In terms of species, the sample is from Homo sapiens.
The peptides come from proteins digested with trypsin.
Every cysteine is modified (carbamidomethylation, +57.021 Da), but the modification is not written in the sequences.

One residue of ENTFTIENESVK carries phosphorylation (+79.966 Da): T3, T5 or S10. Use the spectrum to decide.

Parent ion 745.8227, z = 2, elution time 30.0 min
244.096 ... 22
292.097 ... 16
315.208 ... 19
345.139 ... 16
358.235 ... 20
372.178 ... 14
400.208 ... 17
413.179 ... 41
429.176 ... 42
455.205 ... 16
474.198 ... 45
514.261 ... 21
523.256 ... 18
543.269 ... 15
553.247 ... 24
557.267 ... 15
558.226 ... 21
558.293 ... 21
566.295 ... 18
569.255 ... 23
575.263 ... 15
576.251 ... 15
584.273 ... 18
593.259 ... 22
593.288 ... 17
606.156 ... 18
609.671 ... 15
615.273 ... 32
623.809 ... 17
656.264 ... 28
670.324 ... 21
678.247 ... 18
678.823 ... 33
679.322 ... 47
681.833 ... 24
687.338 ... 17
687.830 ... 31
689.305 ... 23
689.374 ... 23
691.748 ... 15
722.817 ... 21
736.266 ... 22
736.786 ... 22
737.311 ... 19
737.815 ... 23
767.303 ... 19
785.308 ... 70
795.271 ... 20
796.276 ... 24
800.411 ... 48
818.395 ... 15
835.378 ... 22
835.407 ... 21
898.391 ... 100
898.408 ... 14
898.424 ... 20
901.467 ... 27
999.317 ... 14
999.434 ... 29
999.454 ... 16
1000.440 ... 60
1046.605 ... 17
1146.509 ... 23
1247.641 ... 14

It is on S10, making the peptide ENTFTIENES(+79.97)VK. There is a fit between y3 at 413.179, y6 at 785.308 and y7 at 898.391 and S10, and none between y3 at 413.179, y6 at 785.308 and y7 at 898.391 and T5. Modification at S10 explains y3 at 413.179, y6 at 785.308 and y7 at 898.391; modification at T3 does not.

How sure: firm, 99%
Fragment annotation: 244.096 (b2); 315.208 (y3-H3PO4); 345.139 (b3); 413.179 (y3); 474.198 (b4-H2O); 558.293 (y5-H3PO4); 593.259 (b5); 615.273 (y10-H2O^2); 656.264 (y5); 687.338 (y6-H3PO4); 689.305 (b6-NH3); 737.311 (parent-NH3^2); 737.815 (parent-NH3^2+i); 767.303 (y6-H2O); 785.308 (y6); 800.411 (y7-H3PO4); 835.378 (b7); 898.391 (y7); 901.467 (y8-H3PO4); 999.434 (y8); 1146.509 (y9)